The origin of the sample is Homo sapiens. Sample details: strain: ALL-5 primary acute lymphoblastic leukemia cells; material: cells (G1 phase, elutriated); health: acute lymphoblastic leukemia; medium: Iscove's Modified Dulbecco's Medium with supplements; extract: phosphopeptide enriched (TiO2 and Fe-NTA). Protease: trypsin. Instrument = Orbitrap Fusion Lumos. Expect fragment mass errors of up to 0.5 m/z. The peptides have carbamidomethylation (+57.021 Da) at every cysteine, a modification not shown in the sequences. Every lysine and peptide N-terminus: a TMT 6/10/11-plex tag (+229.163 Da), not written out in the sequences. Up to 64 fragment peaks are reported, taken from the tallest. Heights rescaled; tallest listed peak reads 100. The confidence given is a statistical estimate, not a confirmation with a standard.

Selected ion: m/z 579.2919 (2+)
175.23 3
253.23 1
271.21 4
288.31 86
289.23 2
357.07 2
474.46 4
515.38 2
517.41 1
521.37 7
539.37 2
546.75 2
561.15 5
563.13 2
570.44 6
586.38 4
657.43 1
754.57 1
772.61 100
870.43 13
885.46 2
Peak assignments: y1 +R at 175.23 | y2 +L at 288.31 | y4 +AD at 474.46 | b3 +SSL at 517.41 | b6 +S[Phospho]AD at 870.43 | y2-NH3 at 271.21 | b4-H3PO4 at 586.38 | b5-H3PO4 at 657.43 | b6-H3PO4 at 772.61 | precursor-H2O^2+ at 570.44
First choice: SSLS[Phospho]ADLR
How sure: fair
Lower-ranked matches: S[Phospho]SLSADLR (speculative); SS[Phospho]LSADLR (speculative)
From protein: Microtubule organization protein AKNA (AKNA, Q7Z591)
Taxon: Homo sapiens
Observed mass: 1156.569 Da